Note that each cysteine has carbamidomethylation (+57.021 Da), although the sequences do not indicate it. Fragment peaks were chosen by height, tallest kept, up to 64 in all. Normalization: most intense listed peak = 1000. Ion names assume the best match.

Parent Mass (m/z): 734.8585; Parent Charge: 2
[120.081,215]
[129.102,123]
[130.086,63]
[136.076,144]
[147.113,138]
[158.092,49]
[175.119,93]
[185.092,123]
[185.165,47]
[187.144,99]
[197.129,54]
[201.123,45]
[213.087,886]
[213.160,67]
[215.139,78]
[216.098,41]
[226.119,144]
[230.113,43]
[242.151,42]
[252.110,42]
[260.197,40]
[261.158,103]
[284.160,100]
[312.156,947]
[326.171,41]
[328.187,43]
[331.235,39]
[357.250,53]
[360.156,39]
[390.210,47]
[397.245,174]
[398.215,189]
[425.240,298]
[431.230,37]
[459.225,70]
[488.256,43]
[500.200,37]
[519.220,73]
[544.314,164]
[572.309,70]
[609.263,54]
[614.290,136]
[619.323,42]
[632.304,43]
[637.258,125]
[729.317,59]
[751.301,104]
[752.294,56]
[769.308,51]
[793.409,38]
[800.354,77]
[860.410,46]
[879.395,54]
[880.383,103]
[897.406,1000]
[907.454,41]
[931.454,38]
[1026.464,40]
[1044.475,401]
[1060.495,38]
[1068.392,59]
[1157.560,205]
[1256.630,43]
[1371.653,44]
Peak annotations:
| m/z | ion |
|---|---|
| 120.08 | imm. F |
| 129.10 | y1-H2O |
| 130.09 | y1-NH3 |
| 147.11 | y1 |
| 185.09 | a2 |
| 185.17 | int. VL-CO |
| 213.09 | b2 |
| 213.16 | int. VL |
| 252.11 | int. HN |
| 261.16 | y2 |
| 284.16 | a3 |
| 312.16 | b3 |
| 328.19 | int. DVL |
| 397.25 | a4 |
| 398.22 | y3 |
| 425.24 | b4 |
| 500.20 | int. PADSE |
| 544.31 | a5 |
| 572.31 | b5 |
| 614.29 | y5 |
| 637.26 | int. PADSEH |
| 729.32 | y6 |
| 800.35 | y7 |
| 879.40 | y8-H2O |
| 880.38 | y8-NH3 |
| 897.41 | y8 |
| 1026.46 | y9-H2O |
| 1044.48 | y9 |
| 1157.56 | y10 |
| 1256.63 | y11 |
| 1371.65 | y12 |
Interpretation: PDVLFPADSEHNK
How sure: confident
Calculated mass: 1467.6994 Da
Error: +2.1 ppm
Explained intensity: 76%
Source protein: Mitogen-activated protein kinase 8 (MAPK8, P45983)
Protein positions: 276-288
Organism: Homo sapiens
Neutral mass: 1467.702 Da
Termini: one end was not made by the enzyme

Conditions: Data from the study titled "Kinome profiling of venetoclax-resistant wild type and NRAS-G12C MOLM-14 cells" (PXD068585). The sample originates from Homo sapiens. The digestion used trypsin. Fragment spectra were generated by HCD and measured on Q Exactive HF.